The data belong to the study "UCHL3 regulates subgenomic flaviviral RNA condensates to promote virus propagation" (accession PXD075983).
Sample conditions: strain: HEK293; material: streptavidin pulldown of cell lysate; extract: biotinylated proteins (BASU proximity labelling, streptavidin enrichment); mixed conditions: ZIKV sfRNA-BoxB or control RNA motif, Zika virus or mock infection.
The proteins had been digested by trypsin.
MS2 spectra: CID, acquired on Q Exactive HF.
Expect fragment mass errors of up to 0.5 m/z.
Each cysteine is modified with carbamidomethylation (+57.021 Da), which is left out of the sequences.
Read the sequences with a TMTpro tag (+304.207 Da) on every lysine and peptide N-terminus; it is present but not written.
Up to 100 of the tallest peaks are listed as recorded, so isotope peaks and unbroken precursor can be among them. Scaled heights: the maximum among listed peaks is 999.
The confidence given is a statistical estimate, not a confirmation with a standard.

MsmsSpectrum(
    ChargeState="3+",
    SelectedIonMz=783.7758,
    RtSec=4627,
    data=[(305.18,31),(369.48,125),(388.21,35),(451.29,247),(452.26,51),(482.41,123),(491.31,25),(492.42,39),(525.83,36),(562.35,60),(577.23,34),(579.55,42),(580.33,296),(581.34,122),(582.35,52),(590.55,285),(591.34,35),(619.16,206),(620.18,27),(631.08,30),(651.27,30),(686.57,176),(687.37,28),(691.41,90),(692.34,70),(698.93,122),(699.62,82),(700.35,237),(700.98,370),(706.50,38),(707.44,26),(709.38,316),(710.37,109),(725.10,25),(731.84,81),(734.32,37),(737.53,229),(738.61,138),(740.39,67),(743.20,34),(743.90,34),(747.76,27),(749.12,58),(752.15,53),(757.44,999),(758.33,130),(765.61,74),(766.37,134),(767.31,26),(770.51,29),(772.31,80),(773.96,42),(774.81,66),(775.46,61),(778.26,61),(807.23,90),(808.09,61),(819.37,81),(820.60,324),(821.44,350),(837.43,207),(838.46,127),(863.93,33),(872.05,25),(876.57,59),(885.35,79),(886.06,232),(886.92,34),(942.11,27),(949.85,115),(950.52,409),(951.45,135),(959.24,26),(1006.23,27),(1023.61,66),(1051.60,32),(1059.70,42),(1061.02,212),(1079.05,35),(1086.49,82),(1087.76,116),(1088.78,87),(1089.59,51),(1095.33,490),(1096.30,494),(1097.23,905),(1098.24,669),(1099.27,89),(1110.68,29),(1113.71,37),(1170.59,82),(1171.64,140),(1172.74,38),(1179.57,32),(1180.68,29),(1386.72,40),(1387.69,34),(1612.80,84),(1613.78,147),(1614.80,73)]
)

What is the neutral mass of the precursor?
Using (m/z − 1.00728) × 3, the mass is 2348.306 Da.

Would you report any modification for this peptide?
No reportable modification.

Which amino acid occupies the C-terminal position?
Lysine (K)

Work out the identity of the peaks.
m/z 369.48: b1++
m/z 451.29: y1
m/z 452.26: y1 isotope
m/z 482.41: b3++
m/z 525.83: b4++
m/z 562.35: y2-H2O
m/z 580.33: y2
m/z 581.34: y2 isotope
m/z 590.55: b5++
m/z 619.16: b6++
m/z 691.41: y3-H2O or b7-H2O++
m/z 700.35: b7++
m/z 709.38: y3
m/z 710.37: y3 isotope
m/z 737.53: b1
m/z 738.61: b1 isotope
m/z 807.23: y11++
m/z 819.37: y4-H2O
m/z 821.44: b9++
m/z 837.43: y4
m/z 838.46: y4 isotope
m/z 949.85: b11++
m/z 950.52: y5
m/z 951.45: y5 isotope
m/z 1113.71: y6
m/z 1170.59: y7
m/z 1179.57: b5
m/z 1180.68: b5 isotope
m/z 1386.72: y9
m/z 1387.69: y9 isotope
m/z 1612.80: y11

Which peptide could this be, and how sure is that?
KPESEGYLQEEK, 99%

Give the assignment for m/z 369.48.
You are looking at b1++ at m/z 369.48, which corresponds to the first residue (K), charge 2+.

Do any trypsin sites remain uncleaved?
No.